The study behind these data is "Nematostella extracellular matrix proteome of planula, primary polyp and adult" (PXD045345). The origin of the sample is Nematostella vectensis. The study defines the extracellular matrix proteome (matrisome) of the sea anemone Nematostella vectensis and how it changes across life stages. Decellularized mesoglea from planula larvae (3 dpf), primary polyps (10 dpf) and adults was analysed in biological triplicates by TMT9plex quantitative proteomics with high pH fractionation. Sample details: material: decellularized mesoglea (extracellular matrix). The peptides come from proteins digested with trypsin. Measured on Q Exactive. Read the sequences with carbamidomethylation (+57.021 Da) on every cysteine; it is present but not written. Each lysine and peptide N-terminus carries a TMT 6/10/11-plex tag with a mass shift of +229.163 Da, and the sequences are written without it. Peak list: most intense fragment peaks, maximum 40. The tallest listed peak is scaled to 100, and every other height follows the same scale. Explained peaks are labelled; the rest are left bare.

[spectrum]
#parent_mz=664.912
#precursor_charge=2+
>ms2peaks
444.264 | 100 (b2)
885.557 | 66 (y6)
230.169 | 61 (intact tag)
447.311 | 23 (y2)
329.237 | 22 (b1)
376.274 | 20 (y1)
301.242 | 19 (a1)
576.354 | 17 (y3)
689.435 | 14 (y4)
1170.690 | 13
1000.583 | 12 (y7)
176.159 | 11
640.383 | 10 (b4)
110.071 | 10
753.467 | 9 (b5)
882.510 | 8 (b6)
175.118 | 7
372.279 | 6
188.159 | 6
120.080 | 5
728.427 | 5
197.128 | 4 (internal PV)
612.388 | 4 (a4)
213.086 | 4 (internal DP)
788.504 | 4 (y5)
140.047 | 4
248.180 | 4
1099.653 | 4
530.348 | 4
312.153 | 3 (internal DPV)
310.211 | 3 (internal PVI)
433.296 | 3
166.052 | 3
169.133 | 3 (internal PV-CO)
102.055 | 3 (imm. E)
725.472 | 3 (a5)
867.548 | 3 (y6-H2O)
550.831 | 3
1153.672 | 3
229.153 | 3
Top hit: VDPVIEAK
Probability: 99%
Elemental formula: C55[13C]8H107N11[15N]2O17
Calculated mass: 1327.8117 Da
Bonds covered: 7 of 7
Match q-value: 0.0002
Organism: Nematostella vectensis